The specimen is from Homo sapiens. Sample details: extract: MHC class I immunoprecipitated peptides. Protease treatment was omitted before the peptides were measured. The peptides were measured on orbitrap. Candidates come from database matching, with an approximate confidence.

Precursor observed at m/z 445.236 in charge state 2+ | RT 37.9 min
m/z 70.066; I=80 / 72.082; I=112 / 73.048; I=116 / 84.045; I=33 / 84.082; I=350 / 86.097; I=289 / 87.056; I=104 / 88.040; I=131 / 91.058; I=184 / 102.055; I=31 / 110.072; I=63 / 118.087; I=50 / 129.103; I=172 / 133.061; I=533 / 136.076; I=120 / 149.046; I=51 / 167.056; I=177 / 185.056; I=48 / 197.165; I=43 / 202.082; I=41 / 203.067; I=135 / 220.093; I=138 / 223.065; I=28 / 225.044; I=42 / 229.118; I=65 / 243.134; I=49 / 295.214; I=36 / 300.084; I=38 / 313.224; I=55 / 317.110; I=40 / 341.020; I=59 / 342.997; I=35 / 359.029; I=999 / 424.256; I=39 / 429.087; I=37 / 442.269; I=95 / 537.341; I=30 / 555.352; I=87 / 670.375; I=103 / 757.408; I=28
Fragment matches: 133.06 is y1, 220.09 is y2, 313.22 is b3, 442.27 is b4, 555.35 is b5, 670.38 is b6, 757.41 is b7, 202.08 is y2-18, 203.07 is y2-17, 317.11 is y3-18, 295.21 is b3-18, 424.26 is b4-18, 537.34 is b5-18, 84.05 is immonium E-18, 84.08 is immonium K-17, 86.10 is immonium L/I, 87.06 is immonium N, 88.04 is immonium D, 102.06 is immonium E
Call: KALELDSN
Posterior probability: 0.99
Modifications: none
Molecular formula: C37H64N10O15
Calculated mass: 888.4553 Da
Explained intensity: 47%
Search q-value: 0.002
Precursor neutral mass: 888.457 Da
Order not shown by the fragments: K1-L3